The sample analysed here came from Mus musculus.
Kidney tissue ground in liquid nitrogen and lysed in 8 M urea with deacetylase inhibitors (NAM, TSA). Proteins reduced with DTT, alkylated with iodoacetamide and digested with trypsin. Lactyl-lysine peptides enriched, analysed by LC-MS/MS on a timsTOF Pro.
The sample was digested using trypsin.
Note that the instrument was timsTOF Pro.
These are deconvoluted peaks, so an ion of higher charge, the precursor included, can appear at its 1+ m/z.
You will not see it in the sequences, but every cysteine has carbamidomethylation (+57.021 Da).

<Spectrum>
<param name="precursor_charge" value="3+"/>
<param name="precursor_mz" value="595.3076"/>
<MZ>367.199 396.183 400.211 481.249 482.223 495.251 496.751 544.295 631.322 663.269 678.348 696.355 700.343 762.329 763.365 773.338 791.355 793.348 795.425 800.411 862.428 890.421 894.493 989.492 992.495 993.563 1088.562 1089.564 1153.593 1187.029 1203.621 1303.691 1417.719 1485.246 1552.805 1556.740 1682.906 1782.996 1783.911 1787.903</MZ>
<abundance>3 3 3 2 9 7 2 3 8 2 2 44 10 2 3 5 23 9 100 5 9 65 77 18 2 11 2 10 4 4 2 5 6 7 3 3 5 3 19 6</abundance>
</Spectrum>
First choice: KVVGCSCVVVK[hydroxyisobutyryl]DYGK
Estimated confidence: 90%
Mods: hydroxyisobutyrylation on K11
Molecular formula: C77H130N20O24S2
Mass error: +0.1 ppm
Share of listed intensity explained: 84%
Taxon: Mus musculus
Explained peaks: {"367.20": "y3", "482.22": "y4", "696.36": "y5", "795.43": "y6", "894.49": "y7", "993.56": "y8", "1153.59": "y9", "1556.74": "y13", "544.30": "b5", "631.32": "b6", "791.36": "b7", "396.18": "b7++", "890.42": "b8", "989.49": "b9", "495.25": "b9++", "1088.56": "b10", "1417.72": "b12", "678.35": "y5-H2O", "773.34": "b7-H2O", "763.37": "a7", "862.43": "a8", "1783.91": "parent"}